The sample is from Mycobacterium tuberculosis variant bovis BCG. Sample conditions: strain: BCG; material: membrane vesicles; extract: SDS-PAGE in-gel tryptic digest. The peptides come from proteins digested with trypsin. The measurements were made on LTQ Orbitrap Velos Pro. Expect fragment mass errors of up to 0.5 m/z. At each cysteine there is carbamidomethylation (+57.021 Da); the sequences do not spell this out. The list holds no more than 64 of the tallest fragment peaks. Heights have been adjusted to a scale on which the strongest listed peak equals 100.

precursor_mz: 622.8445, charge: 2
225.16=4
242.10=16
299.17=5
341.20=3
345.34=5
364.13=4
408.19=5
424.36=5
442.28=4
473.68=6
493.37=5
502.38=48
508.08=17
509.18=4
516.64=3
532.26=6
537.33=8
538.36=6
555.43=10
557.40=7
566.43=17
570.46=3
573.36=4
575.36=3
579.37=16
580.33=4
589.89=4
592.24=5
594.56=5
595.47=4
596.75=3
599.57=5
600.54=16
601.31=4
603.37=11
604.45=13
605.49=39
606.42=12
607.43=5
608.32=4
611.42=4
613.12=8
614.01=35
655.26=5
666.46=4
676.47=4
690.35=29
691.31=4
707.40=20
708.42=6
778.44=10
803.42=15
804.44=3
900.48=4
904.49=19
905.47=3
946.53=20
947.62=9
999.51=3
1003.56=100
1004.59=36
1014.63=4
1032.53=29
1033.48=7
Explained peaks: 225.16 = b2-NH3; 242.10 = b2; 299.17 = b3; 345.34 = y3; 502.38 = y10^2; 538.36 = b6; 566.43 = y11^2; 579.37 = y5; 580.33 = y5 iso1; 614.01 = precursor-H2O^2; 666.46 = b7; 690.35 = y6-NH3; 691.31 = y6-NH3 iso1; 707.40 = y6; 708.42 = y6 iso1; 778.44 = y7; 900.48 = b9; 946.53 = y9; 947.62 = y9 iso1; 999.51 = b10; 1003.56 = y10; 1004.59 = y10 iso1
Candidate: IQGPAAQAYVAR
Reliability: 99%
PTMs: none | Chemical formula: C55H89N17O16 | Explained intensity: 55% | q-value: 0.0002 | Observed mass: 1243.674 Da